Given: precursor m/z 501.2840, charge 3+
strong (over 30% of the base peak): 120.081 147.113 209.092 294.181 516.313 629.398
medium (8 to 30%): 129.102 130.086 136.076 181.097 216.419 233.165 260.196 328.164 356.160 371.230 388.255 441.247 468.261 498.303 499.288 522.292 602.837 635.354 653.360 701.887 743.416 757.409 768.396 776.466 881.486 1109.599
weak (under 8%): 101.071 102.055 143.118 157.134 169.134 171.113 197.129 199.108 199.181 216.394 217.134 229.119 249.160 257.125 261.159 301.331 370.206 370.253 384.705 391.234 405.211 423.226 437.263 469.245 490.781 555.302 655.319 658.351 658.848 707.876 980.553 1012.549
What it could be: {"VPTQRGDLIVEFK": "99%"}
Formula: C68H112N18O20; Monoisotopic mass: 1500.8300 Da; Error: +0.1 ppm; Share of listed intensity explained: 42%; Backbone bonds with an ion: 7 of 12; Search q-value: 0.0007; Protein match: DnaJ homolog subfamily B member 5 (Dnajb5, O89114); Position in protein: 314-326; Taxon: Mus musculus; Precursor neutral mass: 1500.830 Da; Order taken from the database: Q4-I9
Peak annotations: 101.071 imm(Q); 102.055 imm(E); 120.081 imm(F); 129.102 y1-H2O; 130.086 y1-NH3; 147.113 y1; 169.134 a2; 197.129 b2; 294.181 y2; 405.211 y3-H2O; 423.226 y3; 468.261 y12(3+); 490.781 b9(2+); 522.292 y4; 602.837 y10(2+); 653.360 y11(2+); 655.319 internal-PTQRGD; 701.887 y12(2+); 980.553 b9

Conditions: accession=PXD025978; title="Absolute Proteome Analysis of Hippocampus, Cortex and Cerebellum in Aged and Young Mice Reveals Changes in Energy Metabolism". The sample was taken from Mus musculus. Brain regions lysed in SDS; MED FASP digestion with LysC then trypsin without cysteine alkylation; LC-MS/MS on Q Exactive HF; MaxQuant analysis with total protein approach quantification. The sample: strain: C57BL/10J; extract: SDS lysate, MED FASP LysC and trypsin digest. Digestion protease: trypsin. Precursors were fragmented using HCD; instrument: Q Exactive HF.